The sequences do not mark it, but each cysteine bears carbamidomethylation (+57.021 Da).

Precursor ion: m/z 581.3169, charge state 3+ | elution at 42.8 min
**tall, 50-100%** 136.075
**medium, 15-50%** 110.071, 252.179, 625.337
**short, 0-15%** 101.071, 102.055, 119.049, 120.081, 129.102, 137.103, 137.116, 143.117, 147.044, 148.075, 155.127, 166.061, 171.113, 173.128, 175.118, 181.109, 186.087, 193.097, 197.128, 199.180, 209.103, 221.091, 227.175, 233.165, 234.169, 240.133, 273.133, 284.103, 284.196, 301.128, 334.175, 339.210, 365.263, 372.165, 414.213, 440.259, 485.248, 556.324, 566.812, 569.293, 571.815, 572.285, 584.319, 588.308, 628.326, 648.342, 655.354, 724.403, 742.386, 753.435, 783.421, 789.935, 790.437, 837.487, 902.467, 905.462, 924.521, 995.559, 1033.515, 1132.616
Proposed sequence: YGLIYHASLVGQTSPK[Label:13C(6)15N(2)]
Confidence: confident
Calculated mass: 1740.9290 Da
Precursor mass error: -0.1 ppm
Matched intensity: 77%
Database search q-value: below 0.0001
Precursor neutral mass: 1740.929 Da
Fragment annotation:
- 155.127: y1+
- 252.179: y2+
- 339.210: y3+
- 440.259: y4+
- 625.337: y6+
- 724.403: y7+
- 837.487: y8+
- 924.521: y9+
- 995.559: y10+
- 1132.616: y11+
- 566.812: y11++
- 648.342: y12++
- 789.935: y15++
- 221.091: b2+
- 334.175: b3+
- 137.116: y1-H2O+
- 234.169: y2-H2O+
- 193.097: a2+
- 143.117: int(GL-CO)
- 171.113: int(GL)
- 181.109: int(HA-CO)
- 186.087: int(GQ)
- 199.180: int(LI-CO)
- 209.103: int(HA)
- 227.175: int(LI)
- 273.133: int(YH-CO)
- 284.196: int(GLI)
- 301.128: int(YH)
- 372.165: int(YHA)
- 414.213: int(IYH)
- 485.248: int(IYHA)
- 101.071: imm(Q)
- 110.071: imm(H)
- 136.075: imm(Y)
- 790.437: y15++ iso1

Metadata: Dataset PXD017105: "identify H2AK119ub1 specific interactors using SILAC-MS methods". Source organism: Homo sapiens. Conditions of this sample: strain: HEK293T; material: nuclear extract pull-down; extract: mononucleosome pull-down, in-gel digest; bait: H2AK119ub1 mononucleosome and unmodified H2A mononucleosome mixed. Proteins were cut into peptides with trypsin. MS2 spectra: HCD, acquired on Q Exactive.